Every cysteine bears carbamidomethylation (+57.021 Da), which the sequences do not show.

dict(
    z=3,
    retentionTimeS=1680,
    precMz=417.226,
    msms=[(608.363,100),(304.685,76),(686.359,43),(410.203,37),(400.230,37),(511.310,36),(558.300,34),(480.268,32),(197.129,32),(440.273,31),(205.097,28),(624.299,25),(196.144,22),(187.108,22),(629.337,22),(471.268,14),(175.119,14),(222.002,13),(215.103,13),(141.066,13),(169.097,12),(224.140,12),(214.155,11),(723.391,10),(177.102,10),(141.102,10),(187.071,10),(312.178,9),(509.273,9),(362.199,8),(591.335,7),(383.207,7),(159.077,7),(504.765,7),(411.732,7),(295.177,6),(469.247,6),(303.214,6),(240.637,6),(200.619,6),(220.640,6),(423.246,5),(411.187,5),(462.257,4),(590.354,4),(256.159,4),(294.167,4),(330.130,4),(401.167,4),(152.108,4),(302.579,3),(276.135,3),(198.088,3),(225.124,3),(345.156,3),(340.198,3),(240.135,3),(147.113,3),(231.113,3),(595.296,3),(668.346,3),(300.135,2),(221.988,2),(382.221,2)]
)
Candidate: QLADVDPAHRK
Assignment confidence: 99%
PTMs: none; Chemical formula: C53H88N18O17; Calculated mass: 1248.6575 Da; Matched intensity: 57%; Bond coverage: 9 of 10; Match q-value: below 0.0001; Protein's organism: Cajanus cajan; Order taken from the database: Q1-L2
Labelled peaks:
- y1, 147.113
- y2, 303.214
- y3, 440.273
- y3^2, 220.640
- y4, 511.310
- y4^2, 256.159
- y5, 608.363
- y5^2, 304.685
- y6, 723.391
- y6^2, 362.199
- y7^2, 411.732
- y8^2, 469.247
- y9^2, 504.765
- y3-NH3, 423.246
- y5-NH3, 591.335
- b2-H2O, 224.140
- b2-NH3, 225.124
- b3-H2O, 295.177
- b4-H2O, 410.203
- b4-NH3, 411.187
- b5-H2O, 509.273
- b6-H2O, 624.299
- a2, 214.155
- internal-PA-CO, 141.102
- internal-AD-CO, 159.077
- internal-PA, 169.097
- internal-AD, 187.071
- internal-DV-CO, 187.108
- internal-DV, 215.103
- internal-HR, 294.167
- internal-DVD, 330.130
- internal-ADVD, 401.167
- internal-PAHR, 462.257

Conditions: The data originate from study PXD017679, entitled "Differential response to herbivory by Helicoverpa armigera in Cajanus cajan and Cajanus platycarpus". The sample was taken from Cajanus cajan. Conditions of this sample: material: leaf. The protein sample was treated with trypsin for digestion. What were the spectra measured on? Q Exactive HF.